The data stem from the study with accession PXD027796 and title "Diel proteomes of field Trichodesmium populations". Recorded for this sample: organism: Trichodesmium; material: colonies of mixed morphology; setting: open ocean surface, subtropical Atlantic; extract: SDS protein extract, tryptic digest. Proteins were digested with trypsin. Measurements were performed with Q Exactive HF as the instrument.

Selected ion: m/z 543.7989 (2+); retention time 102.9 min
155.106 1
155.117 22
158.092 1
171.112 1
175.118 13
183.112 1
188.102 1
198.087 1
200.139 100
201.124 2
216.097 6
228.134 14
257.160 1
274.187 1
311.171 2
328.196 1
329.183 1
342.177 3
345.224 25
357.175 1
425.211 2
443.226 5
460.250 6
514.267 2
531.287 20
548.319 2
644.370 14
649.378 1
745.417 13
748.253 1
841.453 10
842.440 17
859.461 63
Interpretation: (cam)-GINTLADAVR (confidence 0.70)
Neutral mass: 1085.583 Da
Labelled peaks:
155.106 1 ?
155.117 22 ?
158.092 1 y1-NH3
171.112 1 AV internal
175.118 13 y1
183.112 1 ?
188.102 1 NT-CO internal
198.087 1 NT-H2O internal
200.139 100 a2
201.124 2 ?
216.097 6 NT internal
228.134 14 b2
257.160 1 y2-NH3
274.187 1 y2
311.171 2 INT-H2O internal
328.196 1 y3-NH3
329.183 1 INT internal
342.177 3 b3
345.224 25 y3
357.175 1 ADAV internal
425.211 2 b4-H2O
443.226 5 b4
460.250 6 y4
514.267 2 ?
531.287 20 y5
548.319 2 ?
644.370 14 y6
649.378 1 ?
745.417 13 y7
748.253 1 ?
841.453 10 y8-H2O
842.440 17 y8-NH3
859.461 63 y8